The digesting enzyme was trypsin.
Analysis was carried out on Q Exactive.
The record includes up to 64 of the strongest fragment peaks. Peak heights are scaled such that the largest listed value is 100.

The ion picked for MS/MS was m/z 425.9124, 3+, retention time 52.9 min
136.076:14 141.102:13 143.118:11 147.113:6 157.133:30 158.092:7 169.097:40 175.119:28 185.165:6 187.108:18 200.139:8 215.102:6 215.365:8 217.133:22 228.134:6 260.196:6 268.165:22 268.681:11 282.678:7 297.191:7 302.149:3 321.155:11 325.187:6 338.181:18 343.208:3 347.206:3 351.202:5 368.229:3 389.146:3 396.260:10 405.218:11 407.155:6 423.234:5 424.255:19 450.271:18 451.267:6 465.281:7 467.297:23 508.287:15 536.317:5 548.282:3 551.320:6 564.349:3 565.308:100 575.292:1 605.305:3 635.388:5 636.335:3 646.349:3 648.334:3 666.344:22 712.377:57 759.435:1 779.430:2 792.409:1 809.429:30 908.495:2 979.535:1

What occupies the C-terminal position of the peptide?
Residue: arginine (R).

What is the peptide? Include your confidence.
AKPAVPFGGIYR (almost certain, 99%)

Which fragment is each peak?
{"imm. Y": 136.076, "PA-CO internal": 141.102, "y1-NH3": 158.092, "PA internal": 169.097, "y1": 175.119, "b2": 200.139, "GGI internal": 228.134, "PAV internal": 268.165, "b6++": 282.678, "b3": 297.191, "PFG internal": 302.149, "y2-NH3": 321.155, "y2": 338.181, "b7-H2O++": 347.206, "b4-NH3": 351.202, "b4": 368.229, "KPAV internal": 396.260, "y7++": 405.218, "b5-NH3": 450.271, "y3": 451.267, "b5": 467.297, "y4": 508.287, "y5-NH3": 548.282, "b6": 564.349, "y5": 565.308, "y6": 712.377, "y7-NH3": 792.409, "y7": 809.429, "y8": 908.495, "y9": 979.535}

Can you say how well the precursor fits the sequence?
Referenced to the computed m/z of 425.9118, the error is +1.4 ppm.

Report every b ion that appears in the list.
b2, b3, b4, b5 and b6.

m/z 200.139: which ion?
m/z 200.139 is identified as b2, representing the first 2 residues (AK), charge 1+.

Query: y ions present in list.
y1, y2, y3, y4, y5, y6, y7, y8 and y9.